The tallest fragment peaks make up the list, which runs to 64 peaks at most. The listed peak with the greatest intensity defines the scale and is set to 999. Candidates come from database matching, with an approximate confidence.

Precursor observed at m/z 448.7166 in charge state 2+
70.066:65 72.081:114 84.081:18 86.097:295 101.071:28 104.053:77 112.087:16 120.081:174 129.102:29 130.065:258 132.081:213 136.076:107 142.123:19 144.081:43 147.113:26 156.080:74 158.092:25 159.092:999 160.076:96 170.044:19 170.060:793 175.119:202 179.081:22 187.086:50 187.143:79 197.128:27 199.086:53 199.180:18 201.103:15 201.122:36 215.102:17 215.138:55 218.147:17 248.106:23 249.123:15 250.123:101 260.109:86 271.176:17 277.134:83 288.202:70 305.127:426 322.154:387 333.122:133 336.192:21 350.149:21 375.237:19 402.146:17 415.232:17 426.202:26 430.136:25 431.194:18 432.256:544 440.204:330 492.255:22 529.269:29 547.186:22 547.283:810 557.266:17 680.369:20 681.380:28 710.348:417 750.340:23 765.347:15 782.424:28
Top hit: WYDGSLR
Confidence in the match: 0.99
Could also be: none
Modifications: none
Calculated mass: 895.4188 Da
Precursor error: -0.2 ppm
Share of listed intensity explained: 55%
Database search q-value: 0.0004
Neutral mass: 895.419 Da
What each peak is:
70.066 65 ?
72.081 114 ?
84.081 18 ?
86.097 295 imm(L/I)
101.071 28 ?
104.053 77 ?
112.087 16 imm(R-NH3)
120.081 174 ?
129.102 29 ?
130.065 258 ?
132.081 213 ?
136.076 107 imm(Y)
142.123 19 ?
144.081 43 ?
147.113 26 ?
156.080 74 ?
158.092 25 y1-NH3
159.092 999 imm(W)
160.076 96 ?
170.044 19 ?
170.060 793 ?
175.119 202 y1
179.081 22 ?
187.086 50 ?
187.143 79 ?
197.128 27 ?
199.086 53 ?
199.180 18 ?
201.103 15 ?
201.122 36 int(SL)
215.102 17 ?
215.138 55 ?
218.147 17 ?
248.106 23 ?
249.123 15 ?
250.123 101 ?
260.109 86 ?
271.176 17 y2-NH3
277.134 83 ?
288.202 70 y2
305.127 426 ?
322.154 387 a2
333.122 133 ?
336.192 21 ?
350.149 21 b2
375.237 19 y3
402.146 17 ?
415.232 17 y4-NH3
426.202 26 ?
430.136 25 ?
431.194 18 ?
432.256 544 y4
440.204 330 prec-NH3^2
492.255 22 ?
529.269 29 y5-H2O
547.186 22 ?
547.283 810 y5
557.266 17 ?
680.369 20 ?
681.380 28 ?
710.348 417 y6
750.340 23 ?
765.347 15 ?
782.424 28 ?

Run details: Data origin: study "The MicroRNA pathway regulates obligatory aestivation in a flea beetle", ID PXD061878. Species of origin: Psylliodes chrysocephalus. Proteins were subjected to digestion with trypsin. Recorded with HCD fragmentation (instrument: Q Exactive).